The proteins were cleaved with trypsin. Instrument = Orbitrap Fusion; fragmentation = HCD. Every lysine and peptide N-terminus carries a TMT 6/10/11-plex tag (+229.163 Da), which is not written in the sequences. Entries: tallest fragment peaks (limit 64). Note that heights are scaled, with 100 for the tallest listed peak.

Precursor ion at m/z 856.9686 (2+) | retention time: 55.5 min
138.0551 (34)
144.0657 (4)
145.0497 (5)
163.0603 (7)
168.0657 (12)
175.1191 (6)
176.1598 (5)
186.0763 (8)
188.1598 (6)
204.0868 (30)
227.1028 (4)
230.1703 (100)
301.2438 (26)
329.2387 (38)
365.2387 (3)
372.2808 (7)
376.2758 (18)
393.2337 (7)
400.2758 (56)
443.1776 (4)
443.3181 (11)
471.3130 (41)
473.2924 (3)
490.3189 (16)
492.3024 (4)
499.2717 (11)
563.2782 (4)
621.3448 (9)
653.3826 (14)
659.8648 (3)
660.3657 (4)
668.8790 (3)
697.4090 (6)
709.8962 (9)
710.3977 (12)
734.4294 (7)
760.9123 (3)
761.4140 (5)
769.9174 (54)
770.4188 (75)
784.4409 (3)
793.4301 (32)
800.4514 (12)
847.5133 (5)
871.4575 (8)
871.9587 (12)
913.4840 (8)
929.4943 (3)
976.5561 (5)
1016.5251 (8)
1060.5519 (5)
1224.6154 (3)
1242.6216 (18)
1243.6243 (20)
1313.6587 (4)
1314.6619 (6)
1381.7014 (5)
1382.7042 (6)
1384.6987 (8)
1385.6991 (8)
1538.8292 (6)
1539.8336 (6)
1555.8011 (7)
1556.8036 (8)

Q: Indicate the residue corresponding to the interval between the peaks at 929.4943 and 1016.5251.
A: A gap of 87.0308 fits serine (S), residue mass 87.0320.

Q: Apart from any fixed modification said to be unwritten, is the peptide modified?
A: No, none.

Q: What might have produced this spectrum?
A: VAAPESEFYNK 0.99

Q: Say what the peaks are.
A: whole tag at 230.1703, a1 at 301.2438, b1 at 329.2387, a2 at 372.2808, y1 at 376.2758, b2 at 400.2758, internal PESE at 443.1776, a3 at 443.3181, b3 at 471.3130, y2-NH3 at 473.2924, y2 at 490.3189, y3 at 653.3826, b5 at 697.4090, b6 at 784.4409, y4 at 800.4514, b7 at 913.4840, y5 at 929.4943, y6 at 1016.5251, b8 at 1060.5519, y8-H2O at 1224.6154, y8 at 1242.6216, y8 isotope at 1243.6243, y9 at 1313.6587, y9 isotope at 1314.6619, y10 at 1384.6987, y10 isotope at 1385.6991